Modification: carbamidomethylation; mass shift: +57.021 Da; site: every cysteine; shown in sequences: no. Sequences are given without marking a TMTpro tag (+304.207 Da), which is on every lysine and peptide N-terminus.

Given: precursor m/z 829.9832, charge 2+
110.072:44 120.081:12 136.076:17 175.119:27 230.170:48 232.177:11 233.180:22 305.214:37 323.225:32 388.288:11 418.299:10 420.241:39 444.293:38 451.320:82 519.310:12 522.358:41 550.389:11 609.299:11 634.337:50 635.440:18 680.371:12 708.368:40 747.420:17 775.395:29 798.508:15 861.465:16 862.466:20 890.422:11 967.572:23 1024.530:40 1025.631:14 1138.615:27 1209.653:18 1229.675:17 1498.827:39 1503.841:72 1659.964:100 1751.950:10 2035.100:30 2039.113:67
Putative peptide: DVDLNYLAK
Estimated confidence: 99%
Modifications: only the fixed ones
Mass error: -1.1 ppm
Backbone bonds with an ion: 8 of 8
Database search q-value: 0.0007
Protein: Transitional endoplasmic reticulum ATPase (LOC103049372, A0A9F5J2X7)
Position in protein: 677-685
Taxon: Python bivittatus
Order taken from the database: none
Ions assigned:
110.072 44 ?
120.081 12 ?
136.076 17 immonium Y
175.119 27 ?
230.170 48 ?
232.177 11 ?
233.180 22 ?
305.214 37 whole tag
323.225 32 ?
388.288 11 ?
418.299 10 ?
420.241 39 b1
444.293 38 ?
451.320 82 y1
519.310 12 b2
522.358 41 y2
550.389 11 ?
609.299 11 ?
634.337 50 b3
635.440 18 y3
680.371 12 ?
708.368 40 ?
747.420 17 b4
775.395 29 ?
798.508 15 y4
861.465 16 b5
862.466 20 ?
890.422 11 ?
967.572 23 ?
1024.530 40 b6
1025.631 14 y6
1138.615 27 ?
1209.653 18 ?
1229.675 17 ?
1498.827 39 ?
1503.841 72 ?
1659.964 100 ?
1751.950 10 ?
2035.100 30 ?
2039.113 67 ?

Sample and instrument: The sample comes from Python bivittatus. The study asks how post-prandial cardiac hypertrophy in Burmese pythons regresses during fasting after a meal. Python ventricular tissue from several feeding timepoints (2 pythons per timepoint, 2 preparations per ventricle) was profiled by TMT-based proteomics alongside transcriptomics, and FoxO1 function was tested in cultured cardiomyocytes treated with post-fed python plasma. Sample conditions: material: heart ventricle tissue; mixed: pooled feeding timepoints (TMT multiplex). Cleaved with trypsin. Which instrument? Q Exactive HF-X. Note that fragments of known charge are reported as if singly charged.